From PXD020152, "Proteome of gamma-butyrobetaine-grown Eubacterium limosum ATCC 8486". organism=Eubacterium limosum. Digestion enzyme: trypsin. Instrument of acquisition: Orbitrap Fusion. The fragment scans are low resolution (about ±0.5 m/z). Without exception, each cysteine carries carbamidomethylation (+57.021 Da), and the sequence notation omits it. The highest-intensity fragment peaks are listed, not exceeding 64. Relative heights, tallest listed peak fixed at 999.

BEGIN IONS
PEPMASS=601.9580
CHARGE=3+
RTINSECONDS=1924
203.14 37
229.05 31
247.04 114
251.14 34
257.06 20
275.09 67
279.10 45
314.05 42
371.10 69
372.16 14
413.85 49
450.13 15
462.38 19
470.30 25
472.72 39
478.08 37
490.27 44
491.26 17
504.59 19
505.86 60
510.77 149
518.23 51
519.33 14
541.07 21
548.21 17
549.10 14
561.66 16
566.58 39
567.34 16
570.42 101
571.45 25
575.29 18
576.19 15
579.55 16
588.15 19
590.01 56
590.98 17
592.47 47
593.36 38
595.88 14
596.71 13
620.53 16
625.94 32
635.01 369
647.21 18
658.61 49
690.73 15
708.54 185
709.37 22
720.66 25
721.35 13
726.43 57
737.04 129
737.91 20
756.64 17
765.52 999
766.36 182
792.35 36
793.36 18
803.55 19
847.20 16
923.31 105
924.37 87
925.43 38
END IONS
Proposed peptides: no confident match
Neutral mass: 1802.852 Da